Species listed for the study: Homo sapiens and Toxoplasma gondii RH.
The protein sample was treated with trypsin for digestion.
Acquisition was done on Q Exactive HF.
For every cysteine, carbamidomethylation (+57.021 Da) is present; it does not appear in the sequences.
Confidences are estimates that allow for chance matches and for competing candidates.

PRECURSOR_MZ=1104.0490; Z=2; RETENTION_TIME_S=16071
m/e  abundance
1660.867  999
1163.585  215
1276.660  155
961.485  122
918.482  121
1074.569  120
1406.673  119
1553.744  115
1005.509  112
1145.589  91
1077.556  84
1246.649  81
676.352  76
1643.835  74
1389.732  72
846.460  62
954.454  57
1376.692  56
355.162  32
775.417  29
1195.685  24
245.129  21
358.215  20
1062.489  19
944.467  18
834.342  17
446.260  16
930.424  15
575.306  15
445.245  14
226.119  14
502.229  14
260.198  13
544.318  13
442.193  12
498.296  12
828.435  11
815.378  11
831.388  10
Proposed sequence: VISPQEFCTAIDAVTEADIK, probability 99%
Formula: C96H155N23O34S; Calculated mass: 2206.0828 Da; Precursor mass error: +0.3 ppm; Explained intensity: 33%; Protein match: Mitochondrial-processing peptidase alpha subunit, putative (BN1205_046660, B9PUJ6); Position in protein: 505-524; Residues the ladder does not order: V1-S3, P4-E6, A17-D18, I19-K20
Assigned peaks:
y(9)+ 961.485
y(10)+ 1074.569
y(13)+ 1406.673
y(14)+ 1553.744
y(11)+ 1145.589
y(12)+ 1246.649
y(6)+ 676.352
y(8)+ 846.460
y(17)++ 954.454
PQE internal 355.162
y(7)+ 775.417
b(9)+ 1062.489
y(9)-NH3+ 944.467
y(4)+ 446.260
y(5)+ 575.306
PQEF internal 502.229
y(2)+ 260.198
SPQE internal 442.193
y(8)-H2O+ 828.435